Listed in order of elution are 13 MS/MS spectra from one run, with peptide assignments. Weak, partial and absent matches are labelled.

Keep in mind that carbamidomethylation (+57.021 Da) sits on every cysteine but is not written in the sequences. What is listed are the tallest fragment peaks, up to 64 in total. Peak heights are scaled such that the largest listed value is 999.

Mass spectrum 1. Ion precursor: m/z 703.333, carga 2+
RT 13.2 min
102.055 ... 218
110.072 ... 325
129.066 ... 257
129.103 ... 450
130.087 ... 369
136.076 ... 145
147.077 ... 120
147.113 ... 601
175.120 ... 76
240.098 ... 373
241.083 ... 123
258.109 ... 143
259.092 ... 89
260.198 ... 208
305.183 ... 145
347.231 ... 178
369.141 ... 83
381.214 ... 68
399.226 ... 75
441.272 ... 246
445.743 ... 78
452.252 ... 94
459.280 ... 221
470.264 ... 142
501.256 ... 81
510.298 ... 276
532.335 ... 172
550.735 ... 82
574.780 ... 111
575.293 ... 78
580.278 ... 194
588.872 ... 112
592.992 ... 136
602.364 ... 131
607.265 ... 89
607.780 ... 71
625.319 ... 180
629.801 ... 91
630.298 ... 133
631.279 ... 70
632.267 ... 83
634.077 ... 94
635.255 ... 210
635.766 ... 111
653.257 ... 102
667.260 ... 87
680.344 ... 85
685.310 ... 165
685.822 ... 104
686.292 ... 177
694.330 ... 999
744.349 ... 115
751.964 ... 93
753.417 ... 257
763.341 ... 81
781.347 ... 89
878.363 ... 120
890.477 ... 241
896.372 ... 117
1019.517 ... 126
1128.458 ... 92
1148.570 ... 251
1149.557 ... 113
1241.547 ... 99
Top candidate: EQEEHKDYSLK [high, 99%]
Neutral mass: 1404.651 Da
Stretches of unproven order: E1-Q2
What each peak is: 102.055 = a1+, 110.072 = immonium H, 129.103 = y1-H2O+, 130.087 = y1-NH3+, 136.076 = immonium Y, 147.113 = y1+, 240.098 = b2-H2O+, 241.083 = b2-NH3+, 258.109 = b2+, 259.092 = EE internal, 260.198 = y2+, 347.231 = y3+, 369.141 = b3-H2O+, 445.743 = y7++, 501.256 = y8-H2O++, 510.298 = y4+, 574.780 = y9++, 625.319 = y5+, 629.801 = y10-H2O++, 630.298 = y10-NH3++, 653.257 = b5+, 694.330 = prec-H2O++, 753.417 = y6+, 763.341 = b6-H2O+, 781.347 = b6+, 878.363 = b7-H2O+, 890.477 = y7+, 896.372 = b7+, 1019.517 = y8+, 1128.458 = b9-H2O+, 1148.570 = y9+, 1241.547 = b10-H2O+

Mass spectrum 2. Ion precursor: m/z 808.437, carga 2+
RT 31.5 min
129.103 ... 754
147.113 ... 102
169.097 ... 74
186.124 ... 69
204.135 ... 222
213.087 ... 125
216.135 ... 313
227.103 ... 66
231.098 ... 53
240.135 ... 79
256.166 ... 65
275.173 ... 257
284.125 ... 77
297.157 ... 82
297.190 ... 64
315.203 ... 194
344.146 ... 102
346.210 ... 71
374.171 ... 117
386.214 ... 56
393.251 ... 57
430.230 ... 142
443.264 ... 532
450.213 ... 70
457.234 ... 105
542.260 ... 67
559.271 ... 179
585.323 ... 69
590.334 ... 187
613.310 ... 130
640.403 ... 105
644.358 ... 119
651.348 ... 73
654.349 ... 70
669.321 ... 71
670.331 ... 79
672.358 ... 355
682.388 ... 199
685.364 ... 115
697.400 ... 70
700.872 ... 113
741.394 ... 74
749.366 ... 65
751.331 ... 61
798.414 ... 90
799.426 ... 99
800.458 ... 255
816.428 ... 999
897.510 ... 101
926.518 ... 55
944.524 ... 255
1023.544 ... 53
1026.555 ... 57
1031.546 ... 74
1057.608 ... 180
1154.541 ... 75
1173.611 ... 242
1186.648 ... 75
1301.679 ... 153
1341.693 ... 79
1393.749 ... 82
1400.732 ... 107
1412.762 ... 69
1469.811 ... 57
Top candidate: SKVDELKPEFPAAGK [high, 99%]
Neutral mass: 1614.859 Da
Stretches of unproven order: S1-K2
What each peak is: 129.103 = y1-H2O+, 147.113 = y1+, 169.097 = PA internal, 186.124 = y2-H2O+, 204.135 = y2+, 216.135 = b2+, 227.103 = PE internal, 240.135 = PAA internal, 275.173 = y3+, 297.157 = PAAG internal, 297.190 = b3-H2O+, 315.203 = b3+, 344.146 = VDE internal, 346.210 = y4+, 374.171 = PEF internal, 430.230 = b4+, 443.264 = y5+, 457.234 = VDEL internal, 542.260 = PEFPA internal, 559.271 = b5+, 585.323 = y11-NH3++, 590.334 = y6+, 651.348 = y12++, 654.349 = b6-H2O+, 672.358 = b6+, 700.872 = y13++, 798.414 = y8-H2O+, 799.426 = prec-H2O++, 800.458 = b7+, 816.428 = y8+, 897.510 = b8+, 926.518 = y9-H2O+, 944.524 = y9+, 1026.555 = b9+, 1057.608 = y10+, 1173.611 = b10+, 1186.648 = y11+, 1301.679 = y12+, 1341.693 = b12+, 1400.732 = y13+, 1412.762 = b13+

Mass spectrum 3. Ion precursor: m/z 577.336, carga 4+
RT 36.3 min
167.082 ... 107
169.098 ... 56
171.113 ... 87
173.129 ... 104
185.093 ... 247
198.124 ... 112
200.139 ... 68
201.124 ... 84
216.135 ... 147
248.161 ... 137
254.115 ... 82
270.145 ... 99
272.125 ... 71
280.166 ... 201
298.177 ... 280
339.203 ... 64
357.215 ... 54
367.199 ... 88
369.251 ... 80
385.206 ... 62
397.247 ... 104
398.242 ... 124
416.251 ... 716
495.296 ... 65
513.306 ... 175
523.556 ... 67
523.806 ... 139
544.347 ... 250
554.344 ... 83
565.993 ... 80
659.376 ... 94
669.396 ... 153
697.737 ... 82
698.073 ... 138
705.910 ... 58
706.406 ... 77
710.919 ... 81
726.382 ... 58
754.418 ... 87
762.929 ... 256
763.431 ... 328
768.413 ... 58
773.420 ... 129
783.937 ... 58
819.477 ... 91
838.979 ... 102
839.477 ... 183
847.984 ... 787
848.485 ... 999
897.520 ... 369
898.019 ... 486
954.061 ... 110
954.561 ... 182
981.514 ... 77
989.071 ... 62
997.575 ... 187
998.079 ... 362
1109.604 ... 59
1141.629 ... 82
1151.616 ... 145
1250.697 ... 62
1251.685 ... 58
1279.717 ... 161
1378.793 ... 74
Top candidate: KSPSLVGINLRPGTLNDKPATK [high, 99%]
Neutral mass: 2305.315 Da
Stretches of unproven order: K1-S2, L10-R11, P12-T14, P19-A20, T21-K22
What each peak is: 167.082 = SP-H2O internal, 169.098 = PA internal, 171.113 = GI internal, 173.129 = SL-CO internal, 185.093 = SP internal, 198.124 = b2-H2O+, 201.124 = SL internal, 216.135 = b2+, 248.161 = y2+, 254.115 = SPS-H2O internal, 270.145 = PAT internal, 272.125 = SPS internal, 298.177 = b6-NH3++, 357.215 = SLVG internal, 397.247 = PSLV internal, 398.242 = y4-H2O+, 416.251 = y4+, 495.296 = b5-H2O+, 513.306 = b5+, 523.556 = y20++++, 523.806 = y20++++ isotope, 544.347 = y5+, 659.376 = y6+, 669.396 = b7+, 697.737 = y20+++, 698.073 = y20+++ isotope, 705.910 = y13++, 706.406 = y13++ isotope, 710.919 = b14++, 754.418 = y14-NH3++, 762.929 = y14++, 763.431 = y14++ isotope, 773.420 = y7+, 819.477 = y15++, 838.979 = y16-H2O++, 839.477 = y16-NH3++, 847.984 = y16++, 848.485 = y16++ isotope, 897.520 = y17++, 898.019 = y17++ isotope, 954.061 = y18++, 954.561 = y18++ isotope, 989.071 = y19-NH3++, 997.575 = y19++, 998.079 = y19++ isotope, 1141.629 = y11+, 1279.717 = y12-H2O+

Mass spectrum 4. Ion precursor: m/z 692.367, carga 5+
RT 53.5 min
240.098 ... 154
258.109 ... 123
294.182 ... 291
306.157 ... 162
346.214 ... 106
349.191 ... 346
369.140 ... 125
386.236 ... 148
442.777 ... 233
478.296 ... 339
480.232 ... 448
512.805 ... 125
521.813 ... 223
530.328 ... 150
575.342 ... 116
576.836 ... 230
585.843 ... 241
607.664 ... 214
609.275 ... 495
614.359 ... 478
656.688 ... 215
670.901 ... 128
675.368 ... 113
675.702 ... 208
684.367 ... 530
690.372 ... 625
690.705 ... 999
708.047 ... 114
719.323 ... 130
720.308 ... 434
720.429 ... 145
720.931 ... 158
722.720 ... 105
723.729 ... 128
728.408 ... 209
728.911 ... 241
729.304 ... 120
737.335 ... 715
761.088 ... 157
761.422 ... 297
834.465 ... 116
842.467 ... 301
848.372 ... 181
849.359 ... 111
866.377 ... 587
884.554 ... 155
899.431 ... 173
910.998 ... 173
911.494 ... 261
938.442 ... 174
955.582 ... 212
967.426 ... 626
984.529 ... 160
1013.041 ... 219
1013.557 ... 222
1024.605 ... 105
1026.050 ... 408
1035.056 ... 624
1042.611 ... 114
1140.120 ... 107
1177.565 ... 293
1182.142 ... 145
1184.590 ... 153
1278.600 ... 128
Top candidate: LVPAHIRPVLASQGLDIDHFTPLTEQEMMAK [fairly high, 90%]
Neutral mass: 3456.799 Da
Stretches of unproven order: L1-P8, V9-G14, L15-F20, P22-L23, M29-K31
What each peak is: 306.157 = PAH internal, 349.191 = y3+, 442.777 = b8++, 480.232 = y4+, 575.342 = PAHIR internal, 609.275 = y5+, 719.323 = y6-H2O+, 720.308 = y6-NH3+, 720.429 = b14++, 720.931 = b14++ isotope, 737.335 = y6+, 761.088 = b21+++, 761.422 = b21+++ isotope, 848.372 = y7-H2O+, 866.377 = y7+, 884.554 = b8+, 967.426 = y8+, 1177.565 = y10+, 1278.600 = y11+

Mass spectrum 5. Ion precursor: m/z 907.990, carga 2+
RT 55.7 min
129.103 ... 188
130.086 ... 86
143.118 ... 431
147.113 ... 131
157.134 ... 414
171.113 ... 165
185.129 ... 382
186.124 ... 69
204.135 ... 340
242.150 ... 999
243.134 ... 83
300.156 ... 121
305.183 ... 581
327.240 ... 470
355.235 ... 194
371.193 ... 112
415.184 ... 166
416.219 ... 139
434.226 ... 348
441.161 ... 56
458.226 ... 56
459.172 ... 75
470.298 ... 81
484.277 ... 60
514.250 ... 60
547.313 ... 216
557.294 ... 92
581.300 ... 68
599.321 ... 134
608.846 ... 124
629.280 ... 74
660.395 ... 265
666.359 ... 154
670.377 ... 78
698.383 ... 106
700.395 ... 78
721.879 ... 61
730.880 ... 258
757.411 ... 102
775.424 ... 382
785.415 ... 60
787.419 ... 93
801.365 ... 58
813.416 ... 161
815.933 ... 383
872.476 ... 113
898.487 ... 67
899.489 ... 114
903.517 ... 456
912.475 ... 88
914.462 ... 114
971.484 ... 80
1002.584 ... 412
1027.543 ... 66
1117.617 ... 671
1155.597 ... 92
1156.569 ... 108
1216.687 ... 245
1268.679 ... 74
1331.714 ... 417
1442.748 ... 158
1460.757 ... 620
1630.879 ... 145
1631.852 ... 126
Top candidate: ALGIEDVDVKDLLETGK [high, 99%]
Neutral mass: 1813.965 Da
Stretches of unproven order: none
What each peak is: 129.103 = y1-H2O+, 130.086 = y1-NH3+, 143.118 = LG-CO internal, 147.113 = y1+, 157.134 = a2+, 171.113 = LG internal, 185.129 = b2+, 186.124 = y2-H2O+, 204.135 = y2+, 242.150 = b3+, 243.134 = IE internal, 300.156 = GIE internal, 305.183 = y3+, 327.240 = a4+, 355.235 = b4+, 415.184 = GIED internal, 416.219 = y4-H2O+, 434.226 = y4+, 458.226 = DVKD internal, 459.172 = EDVD internal, 470.298 = KDLL internal, 484.277 = b5+, 547.313 = y5+, 581.300 = b6-H2O+, 608.846 = y11++, 660.395 = y6+, 666.359 = y12++, 670.377 = a7+, 698.383 = b7+, 721.879 = y13-H2O++, 730.880 = y13++, 757.411 = y7-H2O+, 775.424 = y7+, 787.419 = y14++, 815.933 = y15++, 872.476 = y16++, 899.489 = prec-NH3++, 903.517 = y8+, 912.475 = b9+, 1002.584 = y9+, 1117.617 = y10+, 1155.597 = b11+, 1216.687 = y11+, 1268.679 = b12+, 1331.714 = y12+, 1442.748 = y13-H2O+, 1460.757 = y13+

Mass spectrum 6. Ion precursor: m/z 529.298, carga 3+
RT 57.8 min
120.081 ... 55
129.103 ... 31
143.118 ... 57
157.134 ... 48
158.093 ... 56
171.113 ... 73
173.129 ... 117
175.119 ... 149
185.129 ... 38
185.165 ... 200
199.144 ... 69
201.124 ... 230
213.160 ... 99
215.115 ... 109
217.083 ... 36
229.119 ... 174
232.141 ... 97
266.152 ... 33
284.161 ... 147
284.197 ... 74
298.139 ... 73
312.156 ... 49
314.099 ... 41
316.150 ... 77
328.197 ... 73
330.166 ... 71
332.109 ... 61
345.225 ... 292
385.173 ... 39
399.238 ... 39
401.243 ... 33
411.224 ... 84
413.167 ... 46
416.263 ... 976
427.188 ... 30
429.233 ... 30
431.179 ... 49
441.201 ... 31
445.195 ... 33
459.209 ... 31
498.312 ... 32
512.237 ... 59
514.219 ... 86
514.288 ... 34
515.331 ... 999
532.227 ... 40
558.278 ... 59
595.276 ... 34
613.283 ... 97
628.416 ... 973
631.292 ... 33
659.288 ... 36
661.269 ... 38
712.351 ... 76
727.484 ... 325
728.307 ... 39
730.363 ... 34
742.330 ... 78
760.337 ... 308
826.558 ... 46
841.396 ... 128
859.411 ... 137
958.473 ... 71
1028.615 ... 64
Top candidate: VESIESDVVLVAIGR [high, 99%]
Neutral mass: 1584.872 Da
Stretches of unproven order: V1-E2, S6-D7
What each peak is: 143.118 = VA-CO internal, 157.134 = AI-CO internal, 158.093 = y1-NH3+, 171.113 = VA internal, 175.119 = y1+, 185.129 = AI internal, 185.165 = VL-CO internal, 199.144 = VV internal, 201.124 = a2+, 213.160 = VL internal, 215.115 = y2-NH3+, 217.083 = ES internal, 229.119 = b2+, 232.141 = y2+, 284.197 = LVA internal, 298.139 = b3-H2O+, 312.156 = ESI-H2O internal, 314.099 = ESD-H2O internal, 316.150 = b3+, 328.197 = y3-NH3+, 330.166 = ESI internal, 332.109 = ESD internal, 345.225 = y3+, 399.238 = y4-NH3+, 401.243 = a4+, 411.224 = b4-H2O+, 416.263 = y4+, 429.233 = b4+, 431.179 = ESDV internal, 445.195 = IESD internal, 459.209 = ESIE internal, 515.331 = y5+, 558.278 = b5+, 628.416 = y6+, 727.484 = y7+, 742.330 = b7-H2O+, 760.337 = b7+, 826.558 = y8+, 841.396 = b8-H2O+, 859.411 = b8+, 958.473 = b9+, 1028.615 = y10+

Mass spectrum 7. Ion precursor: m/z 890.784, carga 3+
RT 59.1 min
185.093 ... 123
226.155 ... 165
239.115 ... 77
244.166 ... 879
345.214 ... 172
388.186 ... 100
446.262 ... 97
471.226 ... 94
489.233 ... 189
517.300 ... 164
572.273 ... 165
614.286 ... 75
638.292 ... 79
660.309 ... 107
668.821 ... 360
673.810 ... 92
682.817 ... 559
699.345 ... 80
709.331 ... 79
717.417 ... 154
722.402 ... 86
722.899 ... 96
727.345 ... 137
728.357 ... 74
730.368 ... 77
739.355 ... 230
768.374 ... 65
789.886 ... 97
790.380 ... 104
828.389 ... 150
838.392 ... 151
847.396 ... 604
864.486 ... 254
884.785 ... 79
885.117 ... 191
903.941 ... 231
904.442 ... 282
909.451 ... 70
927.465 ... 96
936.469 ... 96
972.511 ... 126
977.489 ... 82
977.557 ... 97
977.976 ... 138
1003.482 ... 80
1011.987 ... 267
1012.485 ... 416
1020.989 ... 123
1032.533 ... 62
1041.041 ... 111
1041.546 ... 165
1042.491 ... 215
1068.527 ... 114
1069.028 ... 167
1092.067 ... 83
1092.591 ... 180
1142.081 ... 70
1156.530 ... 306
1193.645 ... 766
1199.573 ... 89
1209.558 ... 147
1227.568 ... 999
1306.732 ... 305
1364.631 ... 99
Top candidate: (-17.03)-QYLTTHTVDNAHITDIFSIATTPK [high, 99%]
Neutral mass: 2669.330 Da
Stretches of unproven order: Q1-L3, P23-K24
What each peak is: 226.155 = y2-H2O+, 239.115 = TH internal, 244.166 = y2+, 345.214 = y3+, 388.186 = b3+, 446.262 = y4+, 471.226 = b4-H2O+, 489.233 = b4+, 517.300 = y5+, 572.273 = b5-H2O+, 614.286 = b11++, 673.810 = b12-H2O++, 682.817 = b12++, 699.345 = a6+, 709.331 = b6-H2O+, 717.417 = y7+, 722.402 = y13++, 722.899 = y13++ isotope, 727.345 = b6+, 739.355 = b13++, 789.886 = b14++, 828.389 = b7+, 838.392 = b15-H2O++, 847.396 = b15++, 864.486 = y8+, 884.785 = prec-H2O+++, 885.117 = prec-NH3+++, 903.941 = b16++, 904.442 = b16++ isotope, 909.451 = b8-H2O+, 927.465 = b8+, 972.511 = y18++, 977.557 = y9+, 1011.987 = b18-H2O++, 1012.485 = b18-NH3++, 1020.989 = b18++, 1032.533 = y19-NH3++, 1041.041 = y19++, 1041.546 = y19++ isotope, 1042.491 = b9+, 1068.527 = b19-H2O++, 1069.028 = b19-NH3++, 1092.591 = y10+, 1142.081 = y21++, 1156.530 = b10+, 1193.645 = y11+, 1199.573 = a11+, 1209.558 = b11-H2O+, 1227.568 = b11+, 1306.732 = y12+, 1364.631 = b12+

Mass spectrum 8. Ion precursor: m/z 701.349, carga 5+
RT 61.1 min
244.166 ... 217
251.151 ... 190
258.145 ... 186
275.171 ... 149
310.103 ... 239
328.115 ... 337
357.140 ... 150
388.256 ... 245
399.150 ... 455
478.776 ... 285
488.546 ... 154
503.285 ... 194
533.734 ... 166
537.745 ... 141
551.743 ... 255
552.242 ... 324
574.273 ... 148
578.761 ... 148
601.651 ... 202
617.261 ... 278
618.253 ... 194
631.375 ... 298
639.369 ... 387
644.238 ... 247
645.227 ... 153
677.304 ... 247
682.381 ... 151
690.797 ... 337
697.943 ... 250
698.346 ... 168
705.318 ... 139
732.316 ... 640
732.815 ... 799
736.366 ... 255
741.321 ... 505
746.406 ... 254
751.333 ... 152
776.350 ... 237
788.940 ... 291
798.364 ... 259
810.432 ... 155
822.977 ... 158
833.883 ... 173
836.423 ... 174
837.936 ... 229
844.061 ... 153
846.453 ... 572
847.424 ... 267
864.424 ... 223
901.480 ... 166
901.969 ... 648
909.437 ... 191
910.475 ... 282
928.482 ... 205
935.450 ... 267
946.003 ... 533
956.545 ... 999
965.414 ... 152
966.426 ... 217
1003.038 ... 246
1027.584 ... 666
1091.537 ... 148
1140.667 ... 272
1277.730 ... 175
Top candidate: QSEAMDIAHHMFTLAQDGELHLAPLDKDIQK [fairly high, 90%]
Neutral mass: 3501.709 Da
Stretches of unproven order: Q1-L14, G18-L20, P24-L25, Q30-K31
What each peak is: 251.151 = LH internal, 258.145 = y2-NH3+, 275.171 = y2+, 328.115 = b3-NH3+, 388.256 = y3+, 399.150 = b4-NH3+, 478.776 = y8++, 503.285 = y4+, 551.743 = b10-H2O++, 552.242 = b10-H2O++ isotope, 617.261 = b11-H2O++, 631.375 = y5+, 639.369 = y11++, 644.238 = b6-H2O+, 645.227 = b6-NH3+, 682.381 = PLDKDI internal, 690.797 = b12-H2O++, 697.943 = prec-NH3^5, 741.321 = b13-H2O++, 746.406 = y6+, 788.940 = y14++, 798.364 = b14-NH3++, 833.883 = b15-NH3++, 837.936 = y15-NH3++, 846.453 = y15++, 901.480 = y16-H2O++, 901.969 = y16-NH3++, 910.475 = y16++, 946.003 = y17++, 956.545 = y8+, 965.414 = b9-H2O+, 1027.584 = y9+, 1140.667 = y10+, 1277.730 = y11+

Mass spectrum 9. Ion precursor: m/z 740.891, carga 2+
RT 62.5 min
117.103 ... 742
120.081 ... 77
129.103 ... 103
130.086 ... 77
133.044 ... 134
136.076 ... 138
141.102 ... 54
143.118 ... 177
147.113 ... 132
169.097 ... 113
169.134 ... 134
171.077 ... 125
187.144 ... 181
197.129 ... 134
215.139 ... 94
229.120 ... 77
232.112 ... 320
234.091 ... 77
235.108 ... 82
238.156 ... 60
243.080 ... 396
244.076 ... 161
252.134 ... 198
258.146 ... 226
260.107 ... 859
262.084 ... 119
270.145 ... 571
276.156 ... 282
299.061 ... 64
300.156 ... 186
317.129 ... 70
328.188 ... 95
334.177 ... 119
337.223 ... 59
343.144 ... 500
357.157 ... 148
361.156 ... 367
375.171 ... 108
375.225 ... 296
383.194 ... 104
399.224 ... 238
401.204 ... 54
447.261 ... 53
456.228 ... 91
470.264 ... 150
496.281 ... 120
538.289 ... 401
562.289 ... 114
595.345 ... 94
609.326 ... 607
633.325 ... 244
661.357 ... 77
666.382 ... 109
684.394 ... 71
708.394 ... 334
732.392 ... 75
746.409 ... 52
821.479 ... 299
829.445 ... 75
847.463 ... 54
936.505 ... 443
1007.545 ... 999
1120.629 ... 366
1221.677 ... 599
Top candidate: VCTIADLVAYVEK [high, 99%]
Neutral mass: 1479.767 Da
Stretches of unproven order: V1-C2
What each peak is: 129.103 = y1-H2O+, 130.086 = y1-NH3+, 133.044 = immonium C(cam), 136.076 = immonium Y, 147.113 = y1+, 187.144 = TI-CO internal, 197.129 = TI-H2O internal, 215.139 = TI internal, 229.120 = DL internal, 232.112 = a2+, 234.091 = CT-CO internal, 235.108 = AY internal, 244.076 = CT-H2O internal, 258.146 = y2-H2O+, 260.107 = b2+, 262.084 = CT internal, 276.156 = y2+, 300.156 = IAD internal, 328.188 = DLV internal, 334.177 = VAY internal, 343.144 = b3-H2O+, 357.157 = CTI-H2O internal, 361.156 = b3+, 375.171 = CTI internal, 375.225 = y3+, 399.224 = ADLV internal, 401.204 = TIAD internal, 447.261 = LVAY internal, 456.228 = b4-H2O+, 538.289 = y4+, 609.326 = y5+, 708.394 = y6+, 821.479 = y7+, 936.505 = y8+, 1007.545 = y9+, 1120.629 = y10+, 1221.677 = y11+

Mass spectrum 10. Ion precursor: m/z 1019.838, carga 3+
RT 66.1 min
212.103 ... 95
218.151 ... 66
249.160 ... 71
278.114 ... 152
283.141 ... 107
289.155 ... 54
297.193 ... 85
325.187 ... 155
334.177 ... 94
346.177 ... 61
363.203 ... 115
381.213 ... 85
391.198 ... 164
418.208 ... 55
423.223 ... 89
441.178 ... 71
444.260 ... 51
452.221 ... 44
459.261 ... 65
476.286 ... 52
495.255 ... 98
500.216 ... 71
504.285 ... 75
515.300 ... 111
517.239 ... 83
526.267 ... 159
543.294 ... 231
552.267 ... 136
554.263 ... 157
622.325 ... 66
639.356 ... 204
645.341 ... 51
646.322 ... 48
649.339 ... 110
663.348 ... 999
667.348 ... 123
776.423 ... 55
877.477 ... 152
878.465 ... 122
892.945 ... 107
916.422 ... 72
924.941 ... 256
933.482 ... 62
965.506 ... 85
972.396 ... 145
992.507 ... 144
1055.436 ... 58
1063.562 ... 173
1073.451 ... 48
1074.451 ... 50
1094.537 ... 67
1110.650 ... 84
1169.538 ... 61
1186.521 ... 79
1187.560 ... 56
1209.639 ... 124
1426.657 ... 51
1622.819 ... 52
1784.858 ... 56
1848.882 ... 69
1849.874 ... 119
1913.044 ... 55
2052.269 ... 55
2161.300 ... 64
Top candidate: GYGIYIPGGIFAPPLDESM(+15.99)ADTIPANYAK [high, 99%]
Neutral mass: 3056.492 Da
Stretches of unproven order: G1-G3, P7-A12, P13-D16, E17-A20, T22-I23, P24-A25, A28-K29
What each peak is: 212.103 = PGG internal, 218.151 = y2+, 278.114 = b3+, 283.141 = PAN internal, 325.187 = IPGG internal, 334.177 = YGI internal, 363.203 = y3-H2O+, 381.213 = y3+, 391.198 = b4+, 423.223 = PPLD internal, 495.255 = y4+, 517.239 = PANYA internal, 526.267 = a5+, 543.294 = PGGIFA internal, 552.267 = PPLDE internal, 554.263 = b5+, 639.356 = a6+, 646.322 = y6-NH3+, 649.339 = b6-H2O+, 663.348 = y6+, 667.348 = b6+, 877.477 = y8+, 892.945 = y17-CH4SO++, 916.422 = y17-NH3++, 924.941 = y17++, 992.507 = y9+, 1187.560 = y23-NH3++, 1209.639 = b12+, 1426.657 = y13+, 1848.882 = y17+, 1849.874 = y17+ isotope

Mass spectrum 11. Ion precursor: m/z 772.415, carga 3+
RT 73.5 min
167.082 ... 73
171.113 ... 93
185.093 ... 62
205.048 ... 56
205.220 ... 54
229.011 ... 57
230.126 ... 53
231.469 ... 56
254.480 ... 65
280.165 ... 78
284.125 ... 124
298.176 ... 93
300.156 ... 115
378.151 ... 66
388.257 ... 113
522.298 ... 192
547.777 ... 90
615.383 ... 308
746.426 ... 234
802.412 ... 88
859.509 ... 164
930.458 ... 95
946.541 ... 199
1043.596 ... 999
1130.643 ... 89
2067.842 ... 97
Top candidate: GLEIM(+15.99)ELGAGTALPSIMGGLLGAK [fairly high, 90%]
Neutral mass: 2314.223 Da
Stretches of unproven order: G1-L2, I4-L7, G8-A9, G10-L13, G18-L20, L21-K24
What each peak is: 167.082 = PS-H2O internal, 171.113 = b2+, 185.093 = PS internal, 280.165 = LPS-H2O internal, 298.176 = LPS internal, 300.156 = b3+, 388.257 = y4+, 522.298 = y11++, 615.383 = y7+, 746.426 = y8+, 802.412 = b7+, 859.509 = y9+, 930.458 = b9+, 946.541 = y10+, 1043.596 = y11+

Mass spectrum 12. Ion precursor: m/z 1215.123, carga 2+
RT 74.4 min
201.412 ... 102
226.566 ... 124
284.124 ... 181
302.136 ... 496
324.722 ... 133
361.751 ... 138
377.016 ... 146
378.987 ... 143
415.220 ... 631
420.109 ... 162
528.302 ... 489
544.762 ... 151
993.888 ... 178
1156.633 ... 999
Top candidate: (+42.01)-STALISTEDALEPSLQSLLDQR [low, 60%]
Neutral mass: 2428.231 Da
What each peak is: 284.124 = b3-H2O+, 302.136 = b3+, 415.220 = b4+, 528.302 = b5+, 1156.633 = y10+

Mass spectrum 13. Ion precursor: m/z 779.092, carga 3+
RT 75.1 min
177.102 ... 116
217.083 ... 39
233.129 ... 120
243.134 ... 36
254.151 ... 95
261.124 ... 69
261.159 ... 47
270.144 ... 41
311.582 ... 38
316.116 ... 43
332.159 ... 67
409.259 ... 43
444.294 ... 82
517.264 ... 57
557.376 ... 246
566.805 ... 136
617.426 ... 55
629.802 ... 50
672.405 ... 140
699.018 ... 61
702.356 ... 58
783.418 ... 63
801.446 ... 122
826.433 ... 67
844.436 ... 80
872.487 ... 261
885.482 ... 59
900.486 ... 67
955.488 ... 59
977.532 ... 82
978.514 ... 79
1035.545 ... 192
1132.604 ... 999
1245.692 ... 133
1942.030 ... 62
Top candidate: ATVSTVGDLFVLPYAEDIGLRV [fairly high, 90%]
Neutral mass: 2334.254 Da
Stretches of unproven order: A1-L9, F10-V11, G19-V22
What each peak is: 233.129 = PY-CO internal, 254.151 = b3-H2O+, 261.124 = PY internal, 261.159 = LF internal, 316.116 = AED internal, 332.159 = PYA internal, 444.294 = y4+, 557.376 = y5+, 566.805 = y10++, 672.405 = y6+, 801.446 = y7+, 826.433 = b9-H2O+, 844.436 = b9+, 872.487 = y8+, 1035.545 = y9+, 1132.604 = y10+, 1245.692 = y11+

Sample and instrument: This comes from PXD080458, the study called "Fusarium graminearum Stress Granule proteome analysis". Organism: Fusarium graminearum. The study characterises heat shock-induced stress granule-like structures in the wheat pathogen Fusarium graminearum, using purification followed by RNA-seq and proteomics. Proteins in the stress granule-enriched fraction were compared with whole-cell lysate under heat shock to find putative stress granule components, such as the mRNA export factor FgYra1. Sample details: extract: stress granule-enriched fraction. enzyme=trypsin. Note that the instrument was Q Exactive.